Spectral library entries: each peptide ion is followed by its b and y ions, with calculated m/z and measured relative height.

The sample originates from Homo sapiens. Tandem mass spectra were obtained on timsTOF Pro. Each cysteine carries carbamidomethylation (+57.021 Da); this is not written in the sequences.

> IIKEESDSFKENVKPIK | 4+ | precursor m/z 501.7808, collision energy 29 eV
357.250 53 y3
408.211 54 b7++
414.253 66 y7++
478.300 87 y8++
484.313 11 b4
485.345 65 y4
551.835 65 y9++
584.413 60 y5
595.351 100 y10++
652.864 65 y11++
653.830 77 b11++
696.380 83 y12++
698.456 87 y6
710.851 49 b12++
760.901 76 y13++
815.415 40 b7
825.423 70 y14++
827.499 79 y7
889.470 83 y15++
955.594 34 y8

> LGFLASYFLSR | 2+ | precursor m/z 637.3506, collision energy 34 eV
262.151 61 y2
318.181 86 b3
375.235 45 y3
502.302 16 b5
522.303 39 y4
589.334 16 b6
685.367 73 y5
752.398 8 b7
772.399 96 y6
843.436 100 y7
956.520 63 y8
1103.588 26 y9
1160.610 23 y10

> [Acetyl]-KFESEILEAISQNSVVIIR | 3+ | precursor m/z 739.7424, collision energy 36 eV
288.203 23 y2
401.287 16 y3
445.237 28 b7++
447.224 44 b3
500.355 50 y4
508.298 39 y9++
509.758 33 b8++
534.256 19 b4
545.277 25 b9++
564.840 25 y10++
599.424 32 y5
601.819 22 b10++
645.335 30 b11++
663.298 36 b5
686.456 37 y6
709.364 22 b12++
776.383 23 b6
800.499 100 y7
809.902 36 b14++
889.467 37 b7
928.557 56 y8
950.523 19 y17++
1015.589 38 y9
1018.509 31 b8
1089.546 28 b9
1128.674 16 y10
1199.711 6 y11
1202.630 14 b10
1289.662 12 b11
1417.721 31 b12

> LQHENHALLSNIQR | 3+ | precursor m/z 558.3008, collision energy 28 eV
242.150 23 b2
303.178 9 y2
379.209 24 b3
380.180 100 b6++
415.699 71 b7++
416.262 8 y3
472.241 54 b8++
508.251 3 b4
526.304 30 y9++
528.783 17 b9++
530.305 27 y4
572.299 16 b10++
617.337 82 y5
622.294 25 b5
629.320 28 b11++
647.847 5 y11++
716.376 70 y12++
730.421 57 y6
759.353 26 b6
780.406 28 y13++
830.390 7 b7
843.505 38 y7
914.542 16 y8
943.474 18 b8
1051.601 16 y9
1165.644 13 y10